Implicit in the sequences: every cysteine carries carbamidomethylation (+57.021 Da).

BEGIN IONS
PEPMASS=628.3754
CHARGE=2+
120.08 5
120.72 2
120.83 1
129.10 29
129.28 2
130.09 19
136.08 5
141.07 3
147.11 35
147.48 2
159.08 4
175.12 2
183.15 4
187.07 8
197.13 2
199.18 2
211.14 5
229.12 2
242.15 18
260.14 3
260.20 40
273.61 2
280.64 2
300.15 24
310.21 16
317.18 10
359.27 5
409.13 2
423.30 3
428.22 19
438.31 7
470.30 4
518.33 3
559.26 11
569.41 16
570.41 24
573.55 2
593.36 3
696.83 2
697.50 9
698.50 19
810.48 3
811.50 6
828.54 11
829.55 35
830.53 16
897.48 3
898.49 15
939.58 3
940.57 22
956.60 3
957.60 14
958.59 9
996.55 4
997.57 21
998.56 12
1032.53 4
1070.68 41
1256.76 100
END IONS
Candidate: ADLQMKPIVLK
Match probability: 99%
Chemical formula: C57H102N14O15S; Calculated mass: 1254.7370 Da; Precursor mass error: -0.6 ppm; Bond coverage: 8 of 10; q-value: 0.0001; From protein: Nesprin-1-like isoform X1 (LOC113497210, A0A7E5VVT2); Species: Trichoplusia ni
Peak labels: {"129.10": "y1-H2O+", "130.09": "y1-NH3+", "147.11": "y1+", "159.08": "a2+", "187.07": "b2+", "260.20": "y2+", "300.15": "b3+", "310.21": "internal-PIV", "359.27": "y3+", "423.30": "internal-PIVL", "428.22": "b4+", "438.31": "internal-KPIV", "470.30": "y8-NH3++", "559.26": "b5+", "569.41": "y5+", "697.50": "y6+", "828.54": "y7+", "897.48": "b8+", "939.58": "y8-NH3+", "956.60": "y8+", "996.55": "b9+"}

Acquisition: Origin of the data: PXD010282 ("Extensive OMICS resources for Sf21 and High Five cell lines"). Species listed for the study: Spodoptera frugiperda and Trichoplusia ni. Recorded for this sample: strain: High Five; material: cells; extract: tryptic peptides, high pH reversed-phase prefractionated; method: MaxQuant Andromeda peak list, HCD FTMS. Enzymatic digestion was performed using trypsin. Multiply charged fragments may be listed at their singly charged m/z, since the data were charge-deconvoluted.